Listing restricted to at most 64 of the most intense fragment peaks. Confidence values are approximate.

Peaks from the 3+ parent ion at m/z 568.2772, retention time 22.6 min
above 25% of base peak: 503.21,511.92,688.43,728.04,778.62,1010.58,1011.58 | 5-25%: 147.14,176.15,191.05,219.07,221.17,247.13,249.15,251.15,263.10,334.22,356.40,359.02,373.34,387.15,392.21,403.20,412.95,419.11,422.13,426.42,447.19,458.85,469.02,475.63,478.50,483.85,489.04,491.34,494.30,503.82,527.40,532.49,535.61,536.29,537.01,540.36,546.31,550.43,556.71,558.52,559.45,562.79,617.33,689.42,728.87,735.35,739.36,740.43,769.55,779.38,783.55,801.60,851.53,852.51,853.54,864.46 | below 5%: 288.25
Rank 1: FTGNRYIYSNNPEK
Assignment confidence: very strong
Could also be: none close
Modifications: none; Precursor error: -0.8 ppm; Explained intensity: 35%; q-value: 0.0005; Observed mass: 1701.810 Da; Termini: one end was not made by the enzyme; Order not fixed by the main ion series: G3-Y6, S9-N11, P12-E13
Annotation:
m/z 147.14: y1
m/z 221.17: a2
m/z 249.15: b2
m/z 288.25: b3-H2O
m/z 356.40: y3-NH3
m/z 373.34: y3
m/z 403.20: b4-NH3
m/z 426.42: y7++
m/z 559.45: b5-NH3
m/z 688.43: y6
m/z 689.42: y6 13C
m/z 728.04: y12++
m/z 739.36: b6
m/z 778.62: y13++
m/z 851.53: y7

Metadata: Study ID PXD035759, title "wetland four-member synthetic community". Recorded for this sample: organism: Ruminiclostridium cellulolyticum + Desulfovibrio vulgaris + Methanospirillum hungatei + Methanosaeta concilii; strain: H10 + Hildenborough + JF-1 + GP6; material: cells (quad-culture cell pellet); medium: modified VM medium with 10 g/L cellulose. The peptides come from proteins digested with trypsin. Acquired on LTQ Orbitrap Elite with HCD. Fragment tolerance: 0.5 m/z.